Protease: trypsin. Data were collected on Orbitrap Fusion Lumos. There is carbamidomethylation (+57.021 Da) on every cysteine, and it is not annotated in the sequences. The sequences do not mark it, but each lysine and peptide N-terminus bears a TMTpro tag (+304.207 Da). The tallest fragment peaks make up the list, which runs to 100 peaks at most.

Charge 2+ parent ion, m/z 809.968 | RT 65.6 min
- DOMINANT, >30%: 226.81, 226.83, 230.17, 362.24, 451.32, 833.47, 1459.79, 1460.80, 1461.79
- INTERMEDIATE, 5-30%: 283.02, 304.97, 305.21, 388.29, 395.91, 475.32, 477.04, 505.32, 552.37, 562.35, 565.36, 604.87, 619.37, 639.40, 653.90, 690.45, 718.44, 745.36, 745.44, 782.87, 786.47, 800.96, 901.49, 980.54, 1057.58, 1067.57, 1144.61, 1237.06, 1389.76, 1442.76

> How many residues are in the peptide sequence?
10 residues in total.

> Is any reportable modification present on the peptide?
No, none to report.

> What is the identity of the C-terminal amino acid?
Lysine, symbol K.

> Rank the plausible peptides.
GLSGVDFSTK
Estimated probability: 99%

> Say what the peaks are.
451.32 y1, 552.37 y2, 639.40 y3, 786.47 y4, 901.49 y5, 1057.58 y7, 1144.61 y8, 362.24 b1, 475.32 b2, 562.35 b3, 619.37 b4, 718.44 b5, 833.47 b6, 980.54 b7, 1067.57 b8, 690.45 a5, 800.96 prec-H2O++, 305.21 tag ion